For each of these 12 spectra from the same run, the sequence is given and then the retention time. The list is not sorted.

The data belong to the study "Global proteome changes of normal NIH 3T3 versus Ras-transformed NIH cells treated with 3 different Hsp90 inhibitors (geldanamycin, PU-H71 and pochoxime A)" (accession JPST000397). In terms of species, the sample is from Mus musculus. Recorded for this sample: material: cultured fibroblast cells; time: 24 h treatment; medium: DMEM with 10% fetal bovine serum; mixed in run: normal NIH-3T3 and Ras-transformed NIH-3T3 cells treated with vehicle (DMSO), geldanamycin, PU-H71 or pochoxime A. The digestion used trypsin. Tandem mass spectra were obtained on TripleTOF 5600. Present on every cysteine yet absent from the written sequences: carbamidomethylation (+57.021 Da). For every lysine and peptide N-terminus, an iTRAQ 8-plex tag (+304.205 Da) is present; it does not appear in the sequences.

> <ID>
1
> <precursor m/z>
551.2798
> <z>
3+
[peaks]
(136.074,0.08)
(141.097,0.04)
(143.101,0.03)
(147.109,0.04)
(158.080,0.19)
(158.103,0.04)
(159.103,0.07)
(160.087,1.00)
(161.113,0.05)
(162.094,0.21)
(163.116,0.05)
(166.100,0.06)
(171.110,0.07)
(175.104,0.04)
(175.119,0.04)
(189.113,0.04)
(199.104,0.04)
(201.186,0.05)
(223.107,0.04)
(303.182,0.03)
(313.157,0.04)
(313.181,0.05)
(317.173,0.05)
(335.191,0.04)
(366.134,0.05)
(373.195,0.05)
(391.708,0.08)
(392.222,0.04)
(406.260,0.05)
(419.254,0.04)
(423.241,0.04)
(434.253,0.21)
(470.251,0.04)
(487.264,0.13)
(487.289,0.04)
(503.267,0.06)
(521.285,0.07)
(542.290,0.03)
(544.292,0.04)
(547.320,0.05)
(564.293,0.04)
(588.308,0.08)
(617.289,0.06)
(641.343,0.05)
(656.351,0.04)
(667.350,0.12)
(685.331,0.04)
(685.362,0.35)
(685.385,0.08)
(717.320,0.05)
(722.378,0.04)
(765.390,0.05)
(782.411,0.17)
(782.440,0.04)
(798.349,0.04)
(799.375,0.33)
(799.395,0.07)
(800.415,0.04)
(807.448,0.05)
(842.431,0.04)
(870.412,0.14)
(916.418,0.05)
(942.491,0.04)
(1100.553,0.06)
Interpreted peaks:
- Imm-Y, 136.074
- y1, 175.119
- y8^2+, 391.708
- a1, 406.260
- b1, 434.253
- y5, 487.264
- b2, 521.285
- y6, 588.308
- a3, 656.351
- y7-18, 667.350
- y7, 685.362
- y8-17, 765.390
- y8, 782.411
- b4, 799.375
- b5, 870.412
Peptide call: ESYDAPPTPSGAR, 99%
RT (min): 14.2

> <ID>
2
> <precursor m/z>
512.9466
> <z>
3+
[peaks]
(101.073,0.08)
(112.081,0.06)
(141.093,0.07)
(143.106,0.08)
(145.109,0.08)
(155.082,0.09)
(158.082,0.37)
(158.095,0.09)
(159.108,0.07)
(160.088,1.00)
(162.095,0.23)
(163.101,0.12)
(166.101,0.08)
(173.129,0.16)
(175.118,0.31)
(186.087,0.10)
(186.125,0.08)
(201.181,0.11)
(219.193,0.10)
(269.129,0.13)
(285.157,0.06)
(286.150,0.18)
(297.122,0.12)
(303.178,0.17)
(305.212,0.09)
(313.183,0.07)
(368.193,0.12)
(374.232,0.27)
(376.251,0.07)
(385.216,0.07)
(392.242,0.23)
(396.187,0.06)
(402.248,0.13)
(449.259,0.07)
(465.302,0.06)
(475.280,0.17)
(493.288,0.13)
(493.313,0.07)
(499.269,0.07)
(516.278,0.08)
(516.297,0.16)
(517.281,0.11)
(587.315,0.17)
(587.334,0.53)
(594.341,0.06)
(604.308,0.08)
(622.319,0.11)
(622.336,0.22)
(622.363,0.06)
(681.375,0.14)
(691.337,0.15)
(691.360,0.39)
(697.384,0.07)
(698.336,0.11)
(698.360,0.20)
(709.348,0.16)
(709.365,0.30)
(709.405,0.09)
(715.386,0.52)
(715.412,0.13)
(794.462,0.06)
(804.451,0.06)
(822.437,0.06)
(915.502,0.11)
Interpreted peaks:
- Imm-Q, 101.073
- y1-17, 158.095
- y1, 175.118
- int(AN), 186.087
- int(ANV), 285.157
- y2-17, 286.150
- y2, 303.178
- tag ion, 305.212
- y3-17, 385.216
- b1, 392.242
- y3, 402.248
- a2, 465.302
- b2-18, 475.280
- b2, 493.288
- y4-17, 499.269
- y4, 516.297
- y5, 587.334
- a3, 594.341
- b3, 622.336
- a4, 681.375
- b4-18, 691.360
- y6-17, 698.360
- b4, 709.365
- y6, 715.386
- a5, 794.462
- b5-18, 804.451
- b5, 822.437
- y8, 915.502
Peptide call: STESLQANVQR, 99%
RT (min): 14.4

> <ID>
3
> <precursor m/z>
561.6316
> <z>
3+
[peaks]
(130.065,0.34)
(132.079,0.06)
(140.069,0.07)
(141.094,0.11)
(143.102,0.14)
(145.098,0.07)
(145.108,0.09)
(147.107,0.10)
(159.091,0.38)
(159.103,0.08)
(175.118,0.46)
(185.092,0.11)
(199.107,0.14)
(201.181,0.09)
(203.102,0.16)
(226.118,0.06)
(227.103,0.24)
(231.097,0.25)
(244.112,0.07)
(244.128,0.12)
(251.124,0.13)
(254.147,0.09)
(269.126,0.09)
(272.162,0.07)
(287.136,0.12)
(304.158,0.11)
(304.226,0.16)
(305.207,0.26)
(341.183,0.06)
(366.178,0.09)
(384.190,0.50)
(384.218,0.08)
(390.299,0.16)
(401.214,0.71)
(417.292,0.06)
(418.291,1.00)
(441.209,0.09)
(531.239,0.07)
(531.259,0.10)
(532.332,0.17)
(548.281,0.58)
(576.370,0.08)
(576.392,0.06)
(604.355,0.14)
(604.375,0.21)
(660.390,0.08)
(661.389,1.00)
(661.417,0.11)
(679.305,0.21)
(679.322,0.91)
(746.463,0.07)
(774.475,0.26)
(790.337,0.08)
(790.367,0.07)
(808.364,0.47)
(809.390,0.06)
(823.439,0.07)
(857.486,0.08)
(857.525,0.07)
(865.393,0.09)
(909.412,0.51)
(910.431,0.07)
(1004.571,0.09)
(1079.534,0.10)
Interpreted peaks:
- Imm-W, 159.091
- y1, 175.118
- int(PE-28), 199.107
- int(TE-28), 203.102
- int(PE), 227.103
- int(TE), 231.097
- int(GLT-18), 254.147
- int(GLT), 272.162
- y2-17, 287.136
- y2, 304.158
- y3-17, 384.190
- a1, 390.299
- y3, 401.214
- b1, 418.291
- y4-17, 531.259
- y4, 548.281
- b2, 604.375
- b3, 661.389
- y5, 679.322
- b4, 774.475
- y6, 808.364
- b5-18, 857.525
- y7, 909.412
- b6, 1004.571
Peptide call: LWGLTEMFPER, 99%
RT (min): 51.7

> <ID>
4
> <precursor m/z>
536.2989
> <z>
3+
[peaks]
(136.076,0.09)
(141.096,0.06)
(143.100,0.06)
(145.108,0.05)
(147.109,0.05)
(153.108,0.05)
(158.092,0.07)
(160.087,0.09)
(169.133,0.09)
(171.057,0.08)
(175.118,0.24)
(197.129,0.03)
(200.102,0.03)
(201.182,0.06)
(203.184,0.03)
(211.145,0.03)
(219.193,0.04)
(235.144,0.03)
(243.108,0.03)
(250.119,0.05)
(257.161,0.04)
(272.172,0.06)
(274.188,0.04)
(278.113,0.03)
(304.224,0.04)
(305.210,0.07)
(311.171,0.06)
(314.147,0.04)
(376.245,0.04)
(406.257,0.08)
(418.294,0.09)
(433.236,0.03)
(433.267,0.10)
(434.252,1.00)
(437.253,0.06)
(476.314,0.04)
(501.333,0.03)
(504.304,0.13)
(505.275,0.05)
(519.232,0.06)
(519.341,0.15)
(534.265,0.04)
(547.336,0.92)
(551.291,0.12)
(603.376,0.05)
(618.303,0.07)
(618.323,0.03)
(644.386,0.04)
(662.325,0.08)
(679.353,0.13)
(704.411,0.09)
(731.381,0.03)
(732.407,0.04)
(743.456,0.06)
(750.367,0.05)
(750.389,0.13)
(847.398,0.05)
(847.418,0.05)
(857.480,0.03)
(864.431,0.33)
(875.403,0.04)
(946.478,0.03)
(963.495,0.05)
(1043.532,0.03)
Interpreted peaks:
- Imm-Y, 136.076
- y1-17, 158.092
- int(PV-28), 169.133
- y1, 175.118
- int(PV), 197.129
- int(AQ), 200.102
- int(LP), 211.145
- int(QN), 243.108
- int(NY-28), 250.119
- y2-17, 257.161
- y2, 274.188
- int(NY), 278.113
- tag ion, 305.210
- int(PVN), 311.171
- int(NAQ), 314.147
- a1, 406.257
- b1, 434.252
- y3, 437.253
- a2, 519.341
- y4-17, 534.265
- b2, 547.336
- y4, 551.291
- b3, 644.386
- y5-17, 662.325
- y5, 679.353
- b4, 743.456
- y6, 750.389
- y7-17, 847.398
- y7, 864.431
- y8-17, 946.478
- y8, 963.495
- y9-17, 1043.532
Peptide call: ELPVNAQNYVR, 99%
RT (min): 27.8

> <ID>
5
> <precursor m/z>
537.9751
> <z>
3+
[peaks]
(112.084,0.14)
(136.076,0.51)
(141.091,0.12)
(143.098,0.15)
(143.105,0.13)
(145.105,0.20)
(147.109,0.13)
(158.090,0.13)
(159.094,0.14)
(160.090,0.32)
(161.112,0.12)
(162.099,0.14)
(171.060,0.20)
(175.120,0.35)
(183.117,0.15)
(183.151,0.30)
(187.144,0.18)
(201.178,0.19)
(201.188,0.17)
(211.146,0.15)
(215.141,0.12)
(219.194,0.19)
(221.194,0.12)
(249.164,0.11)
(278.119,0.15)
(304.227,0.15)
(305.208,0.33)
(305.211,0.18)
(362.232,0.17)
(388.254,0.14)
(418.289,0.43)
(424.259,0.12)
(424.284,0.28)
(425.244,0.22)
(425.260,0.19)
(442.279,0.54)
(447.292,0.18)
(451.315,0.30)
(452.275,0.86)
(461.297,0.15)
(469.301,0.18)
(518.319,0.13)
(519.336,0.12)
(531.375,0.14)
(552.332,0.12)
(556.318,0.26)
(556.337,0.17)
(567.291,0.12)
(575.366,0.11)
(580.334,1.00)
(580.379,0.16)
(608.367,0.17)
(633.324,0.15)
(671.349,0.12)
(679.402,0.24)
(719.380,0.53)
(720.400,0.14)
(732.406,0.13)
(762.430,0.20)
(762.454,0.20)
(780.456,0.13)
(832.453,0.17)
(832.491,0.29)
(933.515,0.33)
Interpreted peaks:
- Imm-Y, 136.076
- y1-17, 158.090
- y1, 175.120
- tag ion, 305.211
- a1, 424.284
- y4-17, 425.244
- y4, 442.279
- b1, 452.275
- y5, 556.318
- b2, 580.334
- b3, 679.402
- y6, 719.380
- b4-18, 762.454
- b4, 780.456
- y7, 832.453
- y8, 933.515
Peptide call: FQVTLYNPLGR, 99%
RT (min): 42.5

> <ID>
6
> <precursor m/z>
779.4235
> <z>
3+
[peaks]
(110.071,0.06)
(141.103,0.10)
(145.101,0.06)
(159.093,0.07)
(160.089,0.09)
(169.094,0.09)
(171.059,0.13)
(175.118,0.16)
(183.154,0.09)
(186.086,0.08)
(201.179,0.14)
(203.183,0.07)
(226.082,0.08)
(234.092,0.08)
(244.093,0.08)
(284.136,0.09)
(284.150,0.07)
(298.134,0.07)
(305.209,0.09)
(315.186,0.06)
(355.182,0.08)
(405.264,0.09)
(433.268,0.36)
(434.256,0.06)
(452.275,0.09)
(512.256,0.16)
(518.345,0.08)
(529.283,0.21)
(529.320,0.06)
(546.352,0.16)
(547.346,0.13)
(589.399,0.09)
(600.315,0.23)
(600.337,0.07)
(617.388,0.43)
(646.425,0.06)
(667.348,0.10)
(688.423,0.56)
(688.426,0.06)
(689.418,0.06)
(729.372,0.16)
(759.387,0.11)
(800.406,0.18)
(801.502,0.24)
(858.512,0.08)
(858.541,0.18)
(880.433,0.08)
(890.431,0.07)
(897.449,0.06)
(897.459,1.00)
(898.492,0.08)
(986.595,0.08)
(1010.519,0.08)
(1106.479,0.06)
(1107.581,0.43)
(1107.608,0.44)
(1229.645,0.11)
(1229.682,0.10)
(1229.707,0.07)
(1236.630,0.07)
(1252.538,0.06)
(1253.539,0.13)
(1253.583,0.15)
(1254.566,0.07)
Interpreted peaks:
- int(PA-28), 141.103
- Imm-W, 159.093
- int(PA), 169.094
- y1, 175.118
- int(GQ), 186.086
- int(NE-18), 226.082
- int(NE), 244.093
- int(PW), 284.136
- tag ion, 305.209
- b1, 433.268
- y4-17, 512.256
- y4, 529.283
- b2-17, 529.320
- b2, 546.352
- a3, 589.399
- y5, 600.315
- b3, 617.388
- b4, 688.426
- y6, 729.372
- y14-18^2+, 759.387
- y7, 800.406
- b5, 801.502
- b6, 858.541
- y8-17, 880.433
- y8, 897.459
- b7, 986.595
- y9, 1010.519
- y10, 1107.581
- b9, 1229.682
- y11, 1236.630
Peptide call: QLAALGQNEPLPAEAPWAR, 99%
RT (min): 41.0

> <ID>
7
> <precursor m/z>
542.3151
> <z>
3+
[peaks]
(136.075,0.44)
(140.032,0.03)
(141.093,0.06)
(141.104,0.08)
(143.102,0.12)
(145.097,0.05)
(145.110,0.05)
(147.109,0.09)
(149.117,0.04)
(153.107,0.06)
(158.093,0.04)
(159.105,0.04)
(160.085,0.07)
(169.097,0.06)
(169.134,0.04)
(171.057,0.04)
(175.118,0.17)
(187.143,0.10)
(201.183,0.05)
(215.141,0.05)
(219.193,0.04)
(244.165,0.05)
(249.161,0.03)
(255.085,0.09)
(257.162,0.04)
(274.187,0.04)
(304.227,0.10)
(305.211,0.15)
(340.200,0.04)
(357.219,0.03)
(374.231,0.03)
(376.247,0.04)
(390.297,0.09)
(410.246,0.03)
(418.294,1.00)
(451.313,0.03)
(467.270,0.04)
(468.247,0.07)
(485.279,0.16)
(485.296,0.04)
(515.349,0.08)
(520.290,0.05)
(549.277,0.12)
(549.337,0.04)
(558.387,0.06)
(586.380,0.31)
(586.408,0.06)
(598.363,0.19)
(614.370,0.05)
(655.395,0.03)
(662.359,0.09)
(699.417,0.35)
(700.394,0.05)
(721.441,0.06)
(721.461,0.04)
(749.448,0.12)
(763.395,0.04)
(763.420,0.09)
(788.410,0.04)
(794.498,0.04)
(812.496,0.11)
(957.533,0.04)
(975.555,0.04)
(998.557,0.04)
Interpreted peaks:
- Imm-Y, 136.075
- y1-17, 158.093
- int(PA), 169.097
- y1, 175.118
- y2-17, 257.162
- y2, 274.187
- tag ion, 305.211
- a1, 390.297
- b1, 418.294
- y4-64, 485.279
- b2, 515.349
- y8^2+, 520.290
- y4, 549.277
- a3, 558.387
- b3, 586.380
- y5-64, 598.363
- y5, 662.359
- y6-64, 699.417
- b4, 749.448
- y6, 763.420
- y7-64, 812.496
- y8-64, 975.555
Peptide call: LPAYLTIQM(+15.99)VR, 99%
RT (min): 38.9

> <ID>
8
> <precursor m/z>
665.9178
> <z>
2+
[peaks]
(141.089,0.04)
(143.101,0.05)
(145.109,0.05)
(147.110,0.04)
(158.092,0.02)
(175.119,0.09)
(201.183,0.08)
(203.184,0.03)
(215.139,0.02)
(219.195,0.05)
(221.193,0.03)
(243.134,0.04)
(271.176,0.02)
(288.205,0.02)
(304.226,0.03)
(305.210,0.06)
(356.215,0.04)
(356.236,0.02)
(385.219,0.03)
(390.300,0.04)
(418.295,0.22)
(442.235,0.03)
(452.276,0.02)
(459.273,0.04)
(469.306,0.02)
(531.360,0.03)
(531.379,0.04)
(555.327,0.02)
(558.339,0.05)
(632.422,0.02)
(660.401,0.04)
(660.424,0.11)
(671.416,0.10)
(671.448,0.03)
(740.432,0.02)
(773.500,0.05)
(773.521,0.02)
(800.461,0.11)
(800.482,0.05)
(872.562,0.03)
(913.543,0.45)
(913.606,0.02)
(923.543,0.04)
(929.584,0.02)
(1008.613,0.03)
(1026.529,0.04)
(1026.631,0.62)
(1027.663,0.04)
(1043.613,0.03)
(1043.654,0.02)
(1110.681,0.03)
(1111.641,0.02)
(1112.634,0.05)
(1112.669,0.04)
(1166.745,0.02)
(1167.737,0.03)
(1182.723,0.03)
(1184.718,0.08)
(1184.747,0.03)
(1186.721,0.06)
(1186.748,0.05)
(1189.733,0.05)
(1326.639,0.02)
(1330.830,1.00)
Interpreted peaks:
- y1-17, 158.092
- y1, 175.119
- int(LE-28), 215.139
- int(LE), 243.134
- y2-17, 271.176
- y2, 288.205
- tag ion, 305.210
- int(LEI), 356.215
- y3-17, 385.219
- a1, 390.300
- b1, 418.295
- y4-17, 442.235
- y4, 459.273
- b2, 531.379
- y5, 558.339
- a3, 632.422
- b3, 660.424
- y6, 671.416
- b4, 773.500
- y7, 800.461
- b5, 872.562
- y8, 913.543
- b6, 929.584
- b7-17, 1026.631
- b7, 1043.654
- prec, 1330.830
Peptide call: ILEIVGNIR, 99%
RT (min): 49.1

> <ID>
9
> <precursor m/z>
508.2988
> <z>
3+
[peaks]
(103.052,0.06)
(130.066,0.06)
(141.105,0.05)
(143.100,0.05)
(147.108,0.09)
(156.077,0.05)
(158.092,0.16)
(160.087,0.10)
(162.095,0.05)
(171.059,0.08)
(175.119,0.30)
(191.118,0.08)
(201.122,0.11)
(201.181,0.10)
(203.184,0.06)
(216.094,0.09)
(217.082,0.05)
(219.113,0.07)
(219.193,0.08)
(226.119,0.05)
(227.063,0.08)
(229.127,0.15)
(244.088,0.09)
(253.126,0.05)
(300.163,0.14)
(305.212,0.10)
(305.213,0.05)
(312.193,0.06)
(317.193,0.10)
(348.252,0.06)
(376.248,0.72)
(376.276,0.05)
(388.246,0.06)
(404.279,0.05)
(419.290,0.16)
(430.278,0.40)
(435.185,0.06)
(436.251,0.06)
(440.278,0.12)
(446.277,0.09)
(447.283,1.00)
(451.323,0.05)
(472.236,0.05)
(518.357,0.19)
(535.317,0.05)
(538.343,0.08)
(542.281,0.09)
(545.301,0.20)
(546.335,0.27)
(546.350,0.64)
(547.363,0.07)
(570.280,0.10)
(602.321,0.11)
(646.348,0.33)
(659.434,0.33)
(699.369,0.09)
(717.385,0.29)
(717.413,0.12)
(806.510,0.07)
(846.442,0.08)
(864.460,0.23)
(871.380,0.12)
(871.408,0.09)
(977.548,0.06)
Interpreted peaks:
- y1-17, 158.092
- y1, 175.119
- int(FA-28), 191.118
- int(TD), 217.082
- int(FA), 219.113
- y2-17, 229.127
- y3-17, 300.163
- tag ion, 305.212
- y3, 317.193
- a1, 348.252
- b1, 376.248
- a2, 419.290
- y4, 430.278
- int(FATD), 435.185
- b2, 447.283
- a3, 518.357
- y5, 545.301
- b3, 546.350
- y6, 646.348
- b4, 659.434
- y7-18, 699.369
- y7, 717.385
- b5, 806.510
- y8-18, 846.442
- y8, 864.460
- y9, 977.548
Peptide call: AAVLFATDIAAR, 99%
RT (min): 42.0

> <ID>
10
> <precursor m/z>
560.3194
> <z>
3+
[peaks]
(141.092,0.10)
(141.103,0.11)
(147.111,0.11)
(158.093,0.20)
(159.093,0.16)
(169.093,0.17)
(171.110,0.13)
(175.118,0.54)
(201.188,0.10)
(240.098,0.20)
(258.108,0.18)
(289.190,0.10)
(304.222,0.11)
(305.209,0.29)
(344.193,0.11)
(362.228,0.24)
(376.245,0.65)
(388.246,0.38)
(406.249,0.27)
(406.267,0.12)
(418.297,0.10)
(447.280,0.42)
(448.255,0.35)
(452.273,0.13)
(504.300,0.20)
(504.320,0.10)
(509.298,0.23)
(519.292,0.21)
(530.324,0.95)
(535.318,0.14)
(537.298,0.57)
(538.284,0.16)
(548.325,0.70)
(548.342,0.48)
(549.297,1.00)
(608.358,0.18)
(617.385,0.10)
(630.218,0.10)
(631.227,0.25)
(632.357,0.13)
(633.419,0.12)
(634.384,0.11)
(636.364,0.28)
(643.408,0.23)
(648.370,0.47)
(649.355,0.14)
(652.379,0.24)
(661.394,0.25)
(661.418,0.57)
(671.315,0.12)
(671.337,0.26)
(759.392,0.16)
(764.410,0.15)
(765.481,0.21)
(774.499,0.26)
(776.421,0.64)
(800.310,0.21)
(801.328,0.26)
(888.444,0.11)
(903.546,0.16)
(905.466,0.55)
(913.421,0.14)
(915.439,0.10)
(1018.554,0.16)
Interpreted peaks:
- y1-17, 158.093
- y1, 175.118
- int(EQ-18), 240.098
- int(EQ), 258.108
- y3-17, 344.193
- b1, 376.245
- b2, 447.280
- y4, 448.255
- b3-18, 530.324
- b3, 548.342
- y5, 549.297
- a4, 633.419
- b4-18, 643.408
- y6, 648.370
- b4, 661.418
- y7-17, 759.392
- b5, 774.499
- y7, 776.421
- y8-17, 888.444
- b6, 903.546
- y8, 905.466
- y9, 1018.554
Peptide call: AATLLEQVTSSVR, 90%
RT (min): 46.8

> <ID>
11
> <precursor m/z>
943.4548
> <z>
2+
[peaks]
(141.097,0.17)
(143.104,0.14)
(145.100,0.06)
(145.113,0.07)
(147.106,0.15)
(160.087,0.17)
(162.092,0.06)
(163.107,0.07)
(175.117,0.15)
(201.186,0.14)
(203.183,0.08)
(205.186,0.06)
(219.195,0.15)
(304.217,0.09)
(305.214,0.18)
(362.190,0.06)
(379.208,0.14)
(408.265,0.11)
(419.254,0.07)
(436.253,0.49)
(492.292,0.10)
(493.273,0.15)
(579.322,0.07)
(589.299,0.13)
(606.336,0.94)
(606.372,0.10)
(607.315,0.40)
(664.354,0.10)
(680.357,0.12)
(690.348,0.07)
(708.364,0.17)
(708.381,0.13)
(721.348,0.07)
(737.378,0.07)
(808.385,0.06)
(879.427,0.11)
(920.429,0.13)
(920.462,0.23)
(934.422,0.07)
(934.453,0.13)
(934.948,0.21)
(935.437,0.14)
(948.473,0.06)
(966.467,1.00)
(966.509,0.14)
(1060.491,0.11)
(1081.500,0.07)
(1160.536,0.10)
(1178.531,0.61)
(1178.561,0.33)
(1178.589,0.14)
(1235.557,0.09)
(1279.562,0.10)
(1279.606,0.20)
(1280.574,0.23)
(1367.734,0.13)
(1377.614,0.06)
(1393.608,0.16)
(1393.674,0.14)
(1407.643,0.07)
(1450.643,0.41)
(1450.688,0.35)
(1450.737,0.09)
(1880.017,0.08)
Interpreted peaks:
- y1, 175.117
- tag ion, 305.214
- y3, 379.208
- a1, 408.265
- b1, 436.253
- y4, 492.292
- b2, 493.273
- a3, 579.322
- b3-18, 589.299
- y5, 606.336
- b3, 607.315
- b4-18, 690.348
- b4, 708.364
- y7, 808.385
- y8, 879.427
- b6, 920.429
- prec-18^2+, 934.453
- prec-17^2+, 934.948
- y9, 966.467
- b8-18, 1060.491
- y10, 1081.500
- y11-18, 1160.536
- y11, 1178.531
- y12, 1279.606
- b10, 1280.574
- b11-17, 1377.614
- y13, 1393.608
- y14, 1450.643
Peptide call: MGNTPDSASDNLGFR, 99%
RT (min): 26.6

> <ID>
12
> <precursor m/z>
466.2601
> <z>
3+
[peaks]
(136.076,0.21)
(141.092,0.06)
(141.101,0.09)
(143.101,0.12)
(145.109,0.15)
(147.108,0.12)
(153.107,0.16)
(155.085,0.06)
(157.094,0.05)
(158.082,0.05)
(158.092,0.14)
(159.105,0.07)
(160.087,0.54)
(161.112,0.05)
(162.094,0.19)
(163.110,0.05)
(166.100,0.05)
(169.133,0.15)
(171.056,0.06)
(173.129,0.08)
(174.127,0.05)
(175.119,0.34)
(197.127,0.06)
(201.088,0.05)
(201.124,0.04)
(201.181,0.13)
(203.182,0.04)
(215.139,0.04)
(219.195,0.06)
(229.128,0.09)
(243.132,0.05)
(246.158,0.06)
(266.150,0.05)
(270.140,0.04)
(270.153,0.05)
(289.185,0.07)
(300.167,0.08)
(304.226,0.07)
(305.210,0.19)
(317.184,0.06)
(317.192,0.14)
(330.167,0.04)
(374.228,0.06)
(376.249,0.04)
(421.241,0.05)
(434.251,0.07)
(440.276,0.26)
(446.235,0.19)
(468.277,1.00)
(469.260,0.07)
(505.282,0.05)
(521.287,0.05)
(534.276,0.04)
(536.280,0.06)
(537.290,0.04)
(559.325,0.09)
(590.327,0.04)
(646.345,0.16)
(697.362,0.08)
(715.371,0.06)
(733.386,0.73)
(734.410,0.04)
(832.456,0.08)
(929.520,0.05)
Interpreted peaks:
- Imm-Y, 136.076
- y1-17, 158.092
- int(PV-28), 169.133
- int(SI-28), 173.129
- y1, 175.119
- int(PV), 197.127
- int(EA), 201.088
- int(SI), 201.124
- y2-17, 229.128
- y2, 246.158
- y3-17, 300.167
- y3, 317.192
- int(SIE), 330.167
- a1, 440.276
- y4, 446.235
- b1, 468.277
- y5, 559.325
- y6, 646.345
- y7-18, 715.371
- y7, 733.386
- y8, 832.456
- y9, 929.520
Peptide call: YPVSSIEAAR, 99%
RT (min): 24.4